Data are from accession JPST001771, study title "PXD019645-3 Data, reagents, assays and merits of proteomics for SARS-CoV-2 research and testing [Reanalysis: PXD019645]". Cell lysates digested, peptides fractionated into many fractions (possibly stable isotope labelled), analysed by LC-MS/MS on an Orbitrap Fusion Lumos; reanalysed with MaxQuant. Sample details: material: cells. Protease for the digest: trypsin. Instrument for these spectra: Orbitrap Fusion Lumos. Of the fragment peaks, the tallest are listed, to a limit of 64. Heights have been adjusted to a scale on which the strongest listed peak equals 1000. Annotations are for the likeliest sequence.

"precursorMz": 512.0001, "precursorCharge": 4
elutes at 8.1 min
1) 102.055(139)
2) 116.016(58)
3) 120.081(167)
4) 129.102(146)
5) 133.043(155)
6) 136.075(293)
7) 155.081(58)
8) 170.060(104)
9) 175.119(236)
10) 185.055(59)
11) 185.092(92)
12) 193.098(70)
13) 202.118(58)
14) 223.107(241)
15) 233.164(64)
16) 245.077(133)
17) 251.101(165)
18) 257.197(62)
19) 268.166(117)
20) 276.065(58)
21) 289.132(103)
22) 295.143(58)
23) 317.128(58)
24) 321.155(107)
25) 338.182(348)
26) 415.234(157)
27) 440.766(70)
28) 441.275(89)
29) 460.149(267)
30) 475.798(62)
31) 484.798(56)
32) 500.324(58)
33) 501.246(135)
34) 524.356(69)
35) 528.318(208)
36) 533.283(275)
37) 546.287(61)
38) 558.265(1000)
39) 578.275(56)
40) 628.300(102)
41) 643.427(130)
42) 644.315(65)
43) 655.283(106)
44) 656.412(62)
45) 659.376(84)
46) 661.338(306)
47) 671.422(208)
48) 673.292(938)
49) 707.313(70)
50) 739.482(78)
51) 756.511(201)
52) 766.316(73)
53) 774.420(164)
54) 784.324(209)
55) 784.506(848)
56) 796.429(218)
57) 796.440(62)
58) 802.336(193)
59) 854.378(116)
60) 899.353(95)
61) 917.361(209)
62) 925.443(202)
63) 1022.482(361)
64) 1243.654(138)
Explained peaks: y4 (558.265), y5 (673.292), b7 (784.506), y2 (338.182), imm(Y) (136.075), internal PSC[+57.0215]D (460.149), y1 (175.119), y7 (917.361), y6-H2O (784.324), b6 (671.422), internal PGIFI (528.318), a7 (756.511), y6 (802.336), imm(F) (120.081), internal PGIF (415.234), imm(C(cam)) (133.043), b2(2+) (129.102), imm(E) (102.055), b11 (1243.654), y3 (501.246), internal DE (245.077), a6 (643.427), internal PGI (268.166), y2-NH3 (321.155), y5-H2O (655.283), y7-H2O (899.353), internal PS (185.092), b5 (524.356), b2 (257.197), b9-H2O(2+) (475.798), internal PG (155.081), internal C[+57.0215]D (276.065), b9(2+) (484.798)
What it could be:
  KKPGIFIPSC[+57.0215]DEDGYYR (confident, 99%)
PTMs: carbamidomethylation on C10
Molecular formula: C92H137N23O28S
Precursor mass error: -0.5 ppm
Measured neutral mass: 2043.971 Da
Residues the ladder does not order: P3-I5, P8-S9